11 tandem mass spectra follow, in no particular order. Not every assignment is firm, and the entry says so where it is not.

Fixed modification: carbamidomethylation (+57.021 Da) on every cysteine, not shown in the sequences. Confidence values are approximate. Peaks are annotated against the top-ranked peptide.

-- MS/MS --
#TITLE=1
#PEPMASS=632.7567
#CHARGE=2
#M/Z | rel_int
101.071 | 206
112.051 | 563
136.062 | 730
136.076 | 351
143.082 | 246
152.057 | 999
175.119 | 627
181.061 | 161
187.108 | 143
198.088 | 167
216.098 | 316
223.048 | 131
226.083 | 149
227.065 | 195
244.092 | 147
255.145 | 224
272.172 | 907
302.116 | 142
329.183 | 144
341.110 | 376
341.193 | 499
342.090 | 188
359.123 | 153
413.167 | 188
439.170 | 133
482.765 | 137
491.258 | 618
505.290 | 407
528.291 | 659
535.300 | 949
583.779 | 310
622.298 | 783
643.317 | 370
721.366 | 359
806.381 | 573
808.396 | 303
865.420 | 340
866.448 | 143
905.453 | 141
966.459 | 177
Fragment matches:
y6 622.298
y1 175.119
y5 491.258
y7 721.366
y9 865.420
int(GGT) 216.098
y8 808.396
y10 966.459
int(GGT-H2O) 198.088
b3-H3PO4 302.116
Best candidate: S[+79.9663]MTGSVMGGTTR
Confidence in the match: probable
Lower-ranked matches: SMT[+79.9663]GSVMGGTTR - outside chance
The site of the modification is ambiguous.

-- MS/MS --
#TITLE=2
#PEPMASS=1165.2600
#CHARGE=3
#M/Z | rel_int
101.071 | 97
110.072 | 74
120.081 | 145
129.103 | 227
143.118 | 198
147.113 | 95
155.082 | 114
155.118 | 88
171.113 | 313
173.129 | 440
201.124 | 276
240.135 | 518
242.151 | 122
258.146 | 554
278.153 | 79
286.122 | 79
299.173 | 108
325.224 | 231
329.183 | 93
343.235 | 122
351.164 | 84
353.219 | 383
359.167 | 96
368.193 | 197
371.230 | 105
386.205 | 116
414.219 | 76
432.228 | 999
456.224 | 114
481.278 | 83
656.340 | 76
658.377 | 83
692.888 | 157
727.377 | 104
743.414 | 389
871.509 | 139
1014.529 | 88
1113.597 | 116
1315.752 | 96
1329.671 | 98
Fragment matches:
y4 432.228
b3 258.146
b3-H2O 240.135
int(LS-CO) 173.129
y7 743.414
b4-H2O 353.219
b2 171.113
int(LS) 201.124
y1-H2O 129.103
a2 143.118
y13-H3PO4 2+ 692.888
immonium F 120.081
y8 871.509
a4 343.235
int(IQ) 242.151
int(NSLA) 386.205
int(PG) 155.082
int(PPFN) 456.224
b4 371.230
immonium Q 101.071
y12 1315.752
y1 147.113
int(SIQ) 329.183
y12 2+ 658.377
b5-H2O 481.278
int(PGM) 286.122
y2 278.153
y4-H2O 414.219
int(PPFNSL) 656.340
Best candidate: GLSIQPPFNSLASSLVSEPSS[+79.9663]PSFIKPTIPGMK
Confidence in the match: favoured

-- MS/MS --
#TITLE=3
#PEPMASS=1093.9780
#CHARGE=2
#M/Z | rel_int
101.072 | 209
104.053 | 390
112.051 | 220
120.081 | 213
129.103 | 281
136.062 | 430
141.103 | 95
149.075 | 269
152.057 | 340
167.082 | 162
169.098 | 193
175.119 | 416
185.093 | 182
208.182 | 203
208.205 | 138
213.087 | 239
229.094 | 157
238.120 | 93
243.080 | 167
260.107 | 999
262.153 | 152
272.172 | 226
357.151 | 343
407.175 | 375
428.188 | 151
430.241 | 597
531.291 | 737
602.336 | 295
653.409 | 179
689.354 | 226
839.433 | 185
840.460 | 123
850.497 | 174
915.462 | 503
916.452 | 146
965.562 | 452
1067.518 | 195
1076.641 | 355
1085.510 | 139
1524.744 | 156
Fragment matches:
b2 260.107
y5 531.291
y9 915.462
y1 175.119
immonium M 104.053
b3 407.175
y6 602.336
int(PD) 213.087
y7 689.354
immonium F 120.081
immonium Q 101.072
int(AP) 169.098
int(SP) 185.093
b2-NH3 243.080
int(SP-H2O) 167.082
y15-H3PO4 1524.744
y2 262.153
y11-H3PO4 1085.510
int(AP-CO) 141.103
Best candidate: MQFASPDVQTS[+79.9663]PESAPATSR
Confidence in the match: probable
Lower-ranked matches: MQFASPDVQT[+79.9663]SPESAPATSR - outside chance
The site of the modification is ambiguous.

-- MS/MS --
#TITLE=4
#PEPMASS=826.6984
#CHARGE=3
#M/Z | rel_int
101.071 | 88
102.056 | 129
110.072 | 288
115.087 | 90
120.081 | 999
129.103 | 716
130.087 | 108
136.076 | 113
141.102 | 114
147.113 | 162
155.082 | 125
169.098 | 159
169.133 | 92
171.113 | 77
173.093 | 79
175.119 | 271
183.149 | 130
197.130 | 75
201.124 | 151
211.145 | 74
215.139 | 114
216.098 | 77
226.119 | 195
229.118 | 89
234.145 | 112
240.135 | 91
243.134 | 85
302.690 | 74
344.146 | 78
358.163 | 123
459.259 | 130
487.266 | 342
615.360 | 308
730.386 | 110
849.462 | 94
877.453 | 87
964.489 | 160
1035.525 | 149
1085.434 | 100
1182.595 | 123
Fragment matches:
b3-H2O 2+ 120.081
y4 487.266
y5 615.360
y1 175.119
y8 964.489
int(DI-CO) 201.124
y9 1035.525
y10 1182.595
y6 730.386
b11-H3PO4 1085.434
b3-NH3 240.135
int(DI) 229.118
immonium Q 101.071
y7 877.453
int(DID) 344.146
int(SQ) 216.098
Best candidate: KAGDDGT[+79.9663]DIDDIFASFDKPSQR
Confidence in the match: probable

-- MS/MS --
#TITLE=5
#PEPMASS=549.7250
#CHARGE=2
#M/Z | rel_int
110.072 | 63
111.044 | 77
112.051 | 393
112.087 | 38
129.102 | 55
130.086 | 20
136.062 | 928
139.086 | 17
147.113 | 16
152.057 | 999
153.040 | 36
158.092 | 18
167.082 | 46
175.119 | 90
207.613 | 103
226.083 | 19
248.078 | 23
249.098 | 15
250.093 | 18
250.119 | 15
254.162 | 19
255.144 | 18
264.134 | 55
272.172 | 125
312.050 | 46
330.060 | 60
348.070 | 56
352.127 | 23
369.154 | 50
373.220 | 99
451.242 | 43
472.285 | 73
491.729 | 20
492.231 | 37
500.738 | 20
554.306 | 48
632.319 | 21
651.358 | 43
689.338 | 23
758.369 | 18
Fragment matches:
y2 272.172
y3 373.220
y1 175.119
y4 472.285
b4-H3PO4 369.154
immonium R-NH3 112.087
y6 689.338
y5 632.319
precursor-H3PO4 2+ 500.738
b2-NH3 226.083
y2-H2O 254.162
y2-NH3 255.144
y7-H3PO4 758.369
y1-NH3 158.092
Best candidate: QNS[+79.9663]GCVTPR
Confidence in the match: probable

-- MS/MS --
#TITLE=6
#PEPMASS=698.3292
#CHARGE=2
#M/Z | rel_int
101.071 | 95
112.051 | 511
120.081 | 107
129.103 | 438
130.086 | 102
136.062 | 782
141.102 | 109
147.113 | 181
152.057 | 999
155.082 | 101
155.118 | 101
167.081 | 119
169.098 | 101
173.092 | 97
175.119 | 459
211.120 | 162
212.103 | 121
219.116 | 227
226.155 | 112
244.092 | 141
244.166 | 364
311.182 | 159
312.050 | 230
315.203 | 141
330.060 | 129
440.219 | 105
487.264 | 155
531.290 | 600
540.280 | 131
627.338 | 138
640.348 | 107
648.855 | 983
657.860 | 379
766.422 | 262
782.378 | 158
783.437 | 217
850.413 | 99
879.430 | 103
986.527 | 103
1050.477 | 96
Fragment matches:
y1-H2O 129.103
y2 244.166
y9-H3PO4 783.437
y1 147.113
y3 315.203
b3-H2O 212.103
y2-H2O 226.155
y1-NH3 130.086
b2-H2O 155.082
b2 173.092
Best candidate: ATGGEVGAS[+79.9663]SALAPK
Confidence in the match: uncertain
Lower-ranked matches: ATGGEVGASS[+79.9663]ALAPK - uncertain
The site of the modification is ambiguous.

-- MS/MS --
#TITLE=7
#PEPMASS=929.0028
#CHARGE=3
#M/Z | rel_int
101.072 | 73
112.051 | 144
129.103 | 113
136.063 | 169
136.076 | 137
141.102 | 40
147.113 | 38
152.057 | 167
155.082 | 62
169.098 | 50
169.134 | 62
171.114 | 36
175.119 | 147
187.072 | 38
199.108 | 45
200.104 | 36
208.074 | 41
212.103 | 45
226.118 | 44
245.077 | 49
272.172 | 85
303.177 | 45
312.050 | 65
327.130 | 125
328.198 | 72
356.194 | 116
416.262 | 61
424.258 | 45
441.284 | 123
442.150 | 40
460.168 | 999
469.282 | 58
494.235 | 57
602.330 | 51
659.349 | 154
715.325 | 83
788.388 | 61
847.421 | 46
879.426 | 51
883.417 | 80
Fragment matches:
y6 659.349
y1 175.119
immonium Y 136.076
a2 101.072
y3 416.262
y7 788.388
y5 602.330
y2 303.177
b3 200.104
Best candidate: GAAS[+79.9663]SGVEDEDDDYDEDM[+15.9949]EGGELQR
Confidence in the match: outside chance
Lower-ranked matches: GAASS[+79.9663]GVEDEDDDYDEDM[+15.9949]EGGELQR - outside chance; GAASSGVEDEDDDY[+79.9663]DEDM[+15.9949]EGGELQR - outside chance
The site of the modification is ambiguous.

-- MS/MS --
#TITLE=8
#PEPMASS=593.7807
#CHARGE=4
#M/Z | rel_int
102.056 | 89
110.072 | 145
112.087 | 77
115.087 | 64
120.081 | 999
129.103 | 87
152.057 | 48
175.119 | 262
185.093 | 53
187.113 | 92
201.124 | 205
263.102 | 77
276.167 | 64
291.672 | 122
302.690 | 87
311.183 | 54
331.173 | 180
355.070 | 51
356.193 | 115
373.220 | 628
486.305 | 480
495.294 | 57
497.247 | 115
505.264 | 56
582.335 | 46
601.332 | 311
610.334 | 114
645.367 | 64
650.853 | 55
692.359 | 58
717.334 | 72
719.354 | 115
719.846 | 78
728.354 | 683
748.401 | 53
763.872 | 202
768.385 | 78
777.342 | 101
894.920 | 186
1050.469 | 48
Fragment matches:
immonium F 120.081
b14-H3PO4 2+ 728.354
y3 373.220
y4 486.305
y5 601.332
y1 175.119
b15-H3PO4 2+ 763.872
b17-H3PO4 2+ 894.920
b3 331.173
b5-H3PO4 497.247
y3-NH3 356.193
b6-H3PO4 610.334
b14 2+ 777.342
y3 2+ 187.113
immonium E 102.056
y14 2+ 768.385
int(FD) 263.102
immonium R-NH3 112.087
y2 276.167
b10-H3PO4 2+ 505.264
int(GRP) 311.183
y6 748.401
int(PS) 185.093
Best candidate: SSRPS[+79.9663]LEGGRPSFDAFDLPTR
Confidence in the match: probable

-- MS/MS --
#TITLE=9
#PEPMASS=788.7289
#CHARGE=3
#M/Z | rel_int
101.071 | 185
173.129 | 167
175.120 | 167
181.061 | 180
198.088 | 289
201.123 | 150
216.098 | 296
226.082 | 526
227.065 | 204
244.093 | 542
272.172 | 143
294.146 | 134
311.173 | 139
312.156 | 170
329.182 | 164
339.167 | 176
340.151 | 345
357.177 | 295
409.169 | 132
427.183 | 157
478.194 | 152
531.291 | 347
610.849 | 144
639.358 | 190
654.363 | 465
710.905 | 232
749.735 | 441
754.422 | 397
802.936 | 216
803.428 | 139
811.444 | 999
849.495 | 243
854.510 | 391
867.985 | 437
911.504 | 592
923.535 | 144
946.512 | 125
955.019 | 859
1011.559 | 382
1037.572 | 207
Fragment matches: none
Best candidate: none found

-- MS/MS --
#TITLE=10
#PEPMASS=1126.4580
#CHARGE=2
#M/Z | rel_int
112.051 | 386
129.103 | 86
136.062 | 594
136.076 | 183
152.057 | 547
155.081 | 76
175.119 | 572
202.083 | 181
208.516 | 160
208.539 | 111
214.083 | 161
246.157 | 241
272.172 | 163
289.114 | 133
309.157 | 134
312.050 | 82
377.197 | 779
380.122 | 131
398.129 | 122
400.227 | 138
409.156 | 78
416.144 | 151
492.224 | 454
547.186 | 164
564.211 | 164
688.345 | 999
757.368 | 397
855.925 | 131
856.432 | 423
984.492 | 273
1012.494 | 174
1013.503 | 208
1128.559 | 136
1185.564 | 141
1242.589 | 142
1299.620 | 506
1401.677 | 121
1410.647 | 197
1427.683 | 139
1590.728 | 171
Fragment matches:
y6 688.345
y3 377.197
y1 175.119
y15-H3PO4 1299.620
y4 492.224
y8-H3PO4 856.432
y7-H3PO4 757.368
y10-H3PO4 984.492
y2 246.157
immonium Y 136.076
int(SN) 202.083
y17-H3PO4 1590.728
b6 564.211
b6-NH3 547.186
b3-H2O 214.083
b5-NH3 416.144
y14-H3PO4 1242.589
y13-H3PO4 1185.564
y16-H3PO4 1427.683
int(SSN) 289.114
int(NMY) 409.156
Best candidate: GSSSNMYQGGGGSGAVS[+79.9663]PVDMAR
Confidence in the match: secure

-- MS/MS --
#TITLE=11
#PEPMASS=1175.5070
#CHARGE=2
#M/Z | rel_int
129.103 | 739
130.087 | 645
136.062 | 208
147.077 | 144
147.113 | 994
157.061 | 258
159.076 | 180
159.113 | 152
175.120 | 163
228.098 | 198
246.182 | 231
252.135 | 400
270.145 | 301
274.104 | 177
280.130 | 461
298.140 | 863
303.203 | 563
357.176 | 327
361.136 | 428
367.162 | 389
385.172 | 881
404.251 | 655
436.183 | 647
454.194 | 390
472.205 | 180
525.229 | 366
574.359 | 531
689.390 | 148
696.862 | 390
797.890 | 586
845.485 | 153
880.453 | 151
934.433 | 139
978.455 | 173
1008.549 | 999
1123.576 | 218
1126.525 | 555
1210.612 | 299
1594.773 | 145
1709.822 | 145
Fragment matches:
y9 1008.549
y1 147.113
b4 385.172
b3 298.140
y1-H2O 129.103
y4 404.251
y1-NH3 130.087
y15-H3PO4 2+ 797.890
y3 303.203
precursor-H3PO4 2+ 1126.525
y6 574.359
b3-H2O 280.130
int(SSAD) 361.136
y13-H3PO4 2+ 696.862
b5-H2O 454.194
b4-H2O 367.162
b6-H2O 525.229
a4 357.176
a3 270.145
y11 1210.612
y2 246.182
y10 1123.576
int(SA) 159.076
b5 472.205
int(SAD) 274.104
y8 845.485
y7 689.390
y15-H3PO4 1594.773
y18-H3PO4 2+ 934.433
Best candidate: [-17.0265]-QSVSSADSDS[+79.9663]LSDYRDGLTGVK
Confidence in the match: probable
Lower-ranked matches: [-17.0265]-QSVSSADS[+79.9663]DSLSDYRDGLTGVK - outside chance
The site of the modification is ambiguous.

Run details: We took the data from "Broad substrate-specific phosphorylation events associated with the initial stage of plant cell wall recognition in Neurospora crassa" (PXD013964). Biological source: Neurospora crassa. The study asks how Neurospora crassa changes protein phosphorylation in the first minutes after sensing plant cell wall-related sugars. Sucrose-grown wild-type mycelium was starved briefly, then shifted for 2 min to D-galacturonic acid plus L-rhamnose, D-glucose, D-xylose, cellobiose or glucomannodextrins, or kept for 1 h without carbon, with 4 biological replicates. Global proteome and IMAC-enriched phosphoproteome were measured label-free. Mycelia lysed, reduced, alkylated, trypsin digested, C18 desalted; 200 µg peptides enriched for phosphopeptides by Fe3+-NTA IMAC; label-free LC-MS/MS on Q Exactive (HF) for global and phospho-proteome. Digest: trypsin.